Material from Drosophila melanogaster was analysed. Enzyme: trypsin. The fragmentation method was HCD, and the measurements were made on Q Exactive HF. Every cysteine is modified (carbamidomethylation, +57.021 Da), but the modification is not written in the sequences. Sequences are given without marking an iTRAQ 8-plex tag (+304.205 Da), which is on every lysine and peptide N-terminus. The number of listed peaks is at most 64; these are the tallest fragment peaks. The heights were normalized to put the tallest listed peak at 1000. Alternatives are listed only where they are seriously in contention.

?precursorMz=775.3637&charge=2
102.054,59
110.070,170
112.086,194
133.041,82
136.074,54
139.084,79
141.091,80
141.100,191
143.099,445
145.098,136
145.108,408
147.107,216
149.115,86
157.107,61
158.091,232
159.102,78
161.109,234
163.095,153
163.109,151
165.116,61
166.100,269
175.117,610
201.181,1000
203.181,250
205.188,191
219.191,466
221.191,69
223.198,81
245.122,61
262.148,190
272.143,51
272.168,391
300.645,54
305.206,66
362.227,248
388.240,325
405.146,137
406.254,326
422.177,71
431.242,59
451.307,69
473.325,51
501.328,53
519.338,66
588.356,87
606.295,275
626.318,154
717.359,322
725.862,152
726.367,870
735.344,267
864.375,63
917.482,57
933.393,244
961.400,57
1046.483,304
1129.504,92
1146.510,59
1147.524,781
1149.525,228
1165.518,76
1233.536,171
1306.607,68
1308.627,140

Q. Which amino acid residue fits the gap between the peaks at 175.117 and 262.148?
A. Gap 87.031: serine (S), residue mass 87.032.

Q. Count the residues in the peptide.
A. It contains 10 residues.

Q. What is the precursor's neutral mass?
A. 1548.713 Da, which is the difference m/z − 1.00728 multiplied by 2.

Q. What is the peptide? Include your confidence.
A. TIS[+79.9663]EEALCSR (very strong, 99%)

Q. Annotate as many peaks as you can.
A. E immonium (102.054), R-NH3 immonium (112.086), C(cam) immonium (133.041), y1-H2O (157.107), y1-NH3 (158.091), y1 (175.117), y2-NH3 (245.122), y2 (262.148), whole tag (305.206), y3-NH3 (405.146), b1 (406.254), y3 (422.177), b2-H2O (501.328), b2 (519.338), b3-H3PO4 (588.356), y5 (606.295), parent-H3PO4²⁺ (726.367), y6 (735.344), y7 (864.375), b6-H3PO4 (917.482), y8-H3PO4 (933.393), y9-H3PO4 (1046.483)

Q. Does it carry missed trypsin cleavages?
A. There are none.

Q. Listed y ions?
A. y1, y2, y3, y5, y6 and y7.

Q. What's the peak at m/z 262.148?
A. Peak m/z 262.148 -> y2: the last 2 residues (SR), charge 1+.